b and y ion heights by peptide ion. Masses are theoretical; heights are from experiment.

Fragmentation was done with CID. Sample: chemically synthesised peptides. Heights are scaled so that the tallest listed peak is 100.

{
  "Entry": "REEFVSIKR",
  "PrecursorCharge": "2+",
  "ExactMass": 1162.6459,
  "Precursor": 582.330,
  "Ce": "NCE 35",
  "Mz": [1007.552, 989.541, 878.509, 861.446, 749.467, 748.362, 661.330, 602.398, 562.262, 504.280, 503.330, 495.274, 416.298, 415.194, 286.151, 175.119],
  "relInt": [17, 100, 15, 19, 23, 9, 6, 4, 4, 6, 9, 2, 4, 15, 9, 21],
  "ann": ["y8+", "b8+", "y7+", "b7+", "y6+", "b6+", "b5+", "y5+", "b4+", "y8++", "y4+", "b8++", "y3+", "b3+", "b2+", "y1+"]
}

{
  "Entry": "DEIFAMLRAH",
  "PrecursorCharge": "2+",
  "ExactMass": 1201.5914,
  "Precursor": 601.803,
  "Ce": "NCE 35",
  "Mz": [1047.529, 976.492, 958.529, 845.445, 820.391, 707.307, 698.377, 627.340, 576.266, 544.289, 524.268, 505.229, 496.299, 488.750, 479.768, 423.226, 383.215, 358.161, 349.692, 314.173, 245.077, 227.114],
  "relInt": [45, 20, 10, 100, 6, 12, 96, 67, 17, 18, 3, 11, 48, 3, 48, 30, 28, 33, 4, 2, 44, 7],
  "ann": ["b9+", "b8+", "y8+", "y7+", "b7+", "b6+", "y6+", "y5+", "b5+", "y9++", "b9++", "b4+", "y4+", "b8++", "y8++", "y7++", "y3+", "b3+", "y6++", "y5++", "b2+", "y2+"]
}

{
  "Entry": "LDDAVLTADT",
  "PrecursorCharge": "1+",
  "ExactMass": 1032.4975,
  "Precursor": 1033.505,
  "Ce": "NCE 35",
  "Mz": [920.421, 914.447, 805.394, 799.420, 728.383, 690.367, 627.335, 619.330, 520.261, 514.251, 415.182, 344.145],
  "relInt": [2, 100, 1, 83, 29, 1, 34, 3, 18, 22, 1, 1],
  "ann": ["y9+", "b9+", "y8+", "b8+", "b7+", "y7+", "b6+", "y6+", "y5+", "b5+", "b4+", "b3+"]
}

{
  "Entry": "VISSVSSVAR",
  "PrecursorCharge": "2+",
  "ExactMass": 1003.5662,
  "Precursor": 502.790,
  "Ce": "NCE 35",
  "Mz": [905.505, 792.421, 759.425, 705.389, 660.356, 618.357, 573.324, 519.289, 486.292, 453.256, 432.257, 396.714, 387.224, 353.198, 345.224, 300.192, 246.156, 213.160],
  "relInt": [1, 100, 1, 10, 4, 10, 12, 10, 16, 11, 7, 5, 15, 2, 11, 5, 1, 24],
  "ann": ["y9+", "y8+", "b8+", "y7+", "b7+", "y6+", "b6+", "y5+", "b5+", "y9++", "y4+", "y8++", "b4+", "y7++", "y3+", "b3+", "y2+", "b2+"]
}

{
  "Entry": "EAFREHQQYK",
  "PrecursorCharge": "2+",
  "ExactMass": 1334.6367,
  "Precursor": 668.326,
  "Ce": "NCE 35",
  "Mz": [1189.538, 1135.564, 1026.475, 988.496, 898.417, 832.395, 770.358, 703.352, 633.299, 603.804, 595.273, 568.286, 566.293, 513.741, 504.257, 494.752, 449.712, 438.235, 385.683, 310.176],
  "relInt": [13, 1, 47, 4, 49, 6, 60, 17, 22, 68, 88, 17, 18, 100, 50, 5, 3, 8, 4, 22],
  "ann": ["b9+", "y8+", "b8+", "y7+", "b7+", "y6+", "b6+", "y5+", "b5+", "y9++", "b9++", "y8++", "y4+", "b8++", "b4+", "y7++", "b7++", "y3+", "b6++", "y2+"]
}

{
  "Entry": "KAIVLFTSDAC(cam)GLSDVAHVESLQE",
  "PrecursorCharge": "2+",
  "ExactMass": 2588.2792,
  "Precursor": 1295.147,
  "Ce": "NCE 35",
  "Mz": [1985.016, 1917.849, 1885.948, 1816.802, 1748.889, 1729.770, 1677.852, 1614.743, 1578.783, 1543.706, 1463.756, 1383.675, 1376.724, 1326.654, 1263.640, 1231.099, 1221.620, 1213.570, 1206.619, 1195.581, 1157.591, 1139.039, 1126.537, 1101.049, 1089.505, 1057.533, 1046.588, 1032.963, 1011.511, 993.012, 975.551, 959.428, 943.477, 912.442, 908.905, 874.948, 865.388, 860.524, 841.405, 839.429, 807.875, 789.895, 773.492, 772.357, 732.382, 704.346, 692.341, 688.866, 672.444, 632.324, 605.278, 525.376, 476.235, 412.292],
  "relInt": [15, 35, 12, 29, 29, 20, 25, 46, 25, 25, 15, 29, 60, 8, 75, 20, 100, 55, 32, 6, 75, 8, 19, 26, 6, 49, 27, 5, 25, 15, 41, 4, 18, 19, 4, 4, 4, 21, 26, 2, 5, 12, 16, 4, 2, 6, 2, 16, 22, 2, 21, 12, 2, 8],
  "ann": ["b19+", "y18+", "b18+", "y17+", "b17+", "y16+", "b16+", "y15+", "b15+", "y14+", "b14+", "y13+", "b13+", "y12+", "b12+", "y23++", "b23++", "y11+", "b11+", "y22++", "b22++", "y21++", "y10+", "b21++", "y20++", "b20++", "b10+", "y19++", "y9+", "b19++", "b9+", "y18++", "b18++", "y8+", "y17++", "b17++", "y16++", "b8+", "y7+", "b16++", "y15++", "b15++", "b7+", "y14++", "b14++", "y6+", "y13++", "b13++", "b6+", "b12++", "y5+", "b5+", "y4+", "b4+"]
}

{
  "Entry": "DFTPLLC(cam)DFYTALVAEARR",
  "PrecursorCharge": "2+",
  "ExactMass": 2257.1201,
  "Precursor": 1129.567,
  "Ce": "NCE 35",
  "Mz": [1571.763, 1557.729, 1411.733, 1296.706, 1149.637, 1109.497, 1072.054, 1042.511, 998.520, 986.574, 962.429, 947.996, 899.469, 885.526, 847.402, 842.927, 814.489, 786.385, 706.370, 701.405, 687.371, 648.857, 602.337, 574.287, 402.257],
  "relInt": [3, 1, 2, 22, 2, 1, 100, 2, 7, 3, 4, 9, 1, 3, 2, 3, 1, 2, 2, 1, 2, 23, 1, 1, 2],
  "ann": ["y13+", "b13+", "y12+", "y11+", "y10+", "b9+", "y18++", "b18++", "y17++", "y9+", "b8+", "y16++", "y15++", "y8+", "b7+", "y14++", "y7+", "y13++", "y12++", "y6+", "b6+", "y11++", "y5+", "b5+", "y3+"]
}